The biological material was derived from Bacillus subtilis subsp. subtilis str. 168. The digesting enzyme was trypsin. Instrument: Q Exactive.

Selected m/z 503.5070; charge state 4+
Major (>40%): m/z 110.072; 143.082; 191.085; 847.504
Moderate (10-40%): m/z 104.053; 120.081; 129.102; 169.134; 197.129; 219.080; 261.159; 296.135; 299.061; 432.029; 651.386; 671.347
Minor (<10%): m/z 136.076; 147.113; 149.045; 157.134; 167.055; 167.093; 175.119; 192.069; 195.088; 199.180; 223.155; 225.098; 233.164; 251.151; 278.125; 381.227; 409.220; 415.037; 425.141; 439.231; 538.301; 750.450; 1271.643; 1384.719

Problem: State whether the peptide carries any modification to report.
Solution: Yes, this peptide has deamidation on N8.

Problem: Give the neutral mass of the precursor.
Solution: 2009.999 Da, from (m/z − 1.00728) × 4.

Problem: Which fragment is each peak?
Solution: {"847.50": "y7", "110.07": "Imm-H", "191.09": "a2", "651.39": "y5", "296.14": "int(ASH)", "169.13": "int(PV-CO)", "197.13": "int(PV)", "104.05": "Imm-M", "219.08": "b2", "538.30": "y4", "175.12": "y1", "750.45": "y6", "136.08": "Imm-Y", "1384.72": "y12", "195.09": "int(GH)", "1271.64": "y11", "251.15": "int(HI)", "409.22": "int(ASHI)", "225.10": "int(SH)", "223.16": "int(HI-CO)", "439.23": "y3", "278.13": "int(ASH-H2O)", "167.09": "int(GH-CO)", "425.14": "int(N[Deamidated]DGH)"}

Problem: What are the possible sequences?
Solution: SMASHILN[Deamidated]DGHPVLVYTR, 0.90

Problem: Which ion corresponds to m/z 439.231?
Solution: m/z 439.231 is due to y3, that is, the last 3 residues (YTR), charge 1+.

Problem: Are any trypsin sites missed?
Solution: Missed cleavages: none.